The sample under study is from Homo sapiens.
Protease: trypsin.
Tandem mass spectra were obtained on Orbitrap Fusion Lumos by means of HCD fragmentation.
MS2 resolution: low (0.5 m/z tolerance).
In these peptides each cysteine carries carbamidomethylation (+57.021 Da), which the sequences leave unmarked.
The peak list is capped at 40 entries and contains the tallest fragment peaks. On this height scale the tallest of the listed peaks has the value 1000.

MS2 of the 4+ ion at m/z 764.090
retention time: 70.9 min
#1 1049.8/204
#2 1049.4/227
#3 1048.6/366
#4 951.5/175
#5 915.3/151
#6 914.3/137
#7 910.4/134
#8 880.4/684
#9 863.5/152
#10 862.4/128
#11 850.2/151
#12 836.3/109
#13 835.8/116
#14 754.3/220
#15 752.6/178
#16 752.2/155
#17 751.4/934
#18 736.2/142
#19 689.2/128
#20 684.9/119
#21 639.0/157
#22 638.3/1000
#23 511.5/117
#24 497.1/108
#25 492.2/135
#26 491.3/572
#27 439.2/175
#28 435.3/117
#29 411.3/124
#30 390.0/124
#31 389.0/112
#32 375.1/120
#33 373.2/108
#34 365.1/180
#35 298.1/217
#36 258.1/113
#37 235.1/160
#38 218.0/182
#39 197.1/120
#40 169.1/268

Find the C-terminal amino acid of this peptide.
R, that is, arginine.

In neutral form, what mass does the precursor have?
It comes to 3052.331 Da, via (m/z − 1.00728) × 4.

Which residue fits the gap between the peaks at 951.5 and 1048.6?
A difference of 97.1 is observed; it matches proline (P), residue mass 97.1.

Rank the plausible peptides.
WDHESVCKYYLCGFCPAELFTNTR (almost certain)

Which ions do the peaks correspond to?
491.3 is y4 | 638.3 is y5 | 751.4 is y6 | 880.4 is y7 | 951.5 is y8 | 1048.6 is y9 | 439.2 is b3 | 754.3 is b6 | 914.3 is b7 | 684.9 is b10^2 | 850.2 is b13^2 | 258.1 is y2-H2O | 373.2 is y3-NH3 | 862.4 is y7-H2O | 736.2 is b6-H2O | 492.2 is y4 M+1 | 752.2 is y6 M+1 | 1049.4 is y9 M+1

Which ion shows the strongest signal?
Peak at m/z 638.3, assigned y5: the last 5 residues (FTNTR), charge 1+.

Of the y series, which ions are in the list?
y4, y5, y6, y7, y8 and y9.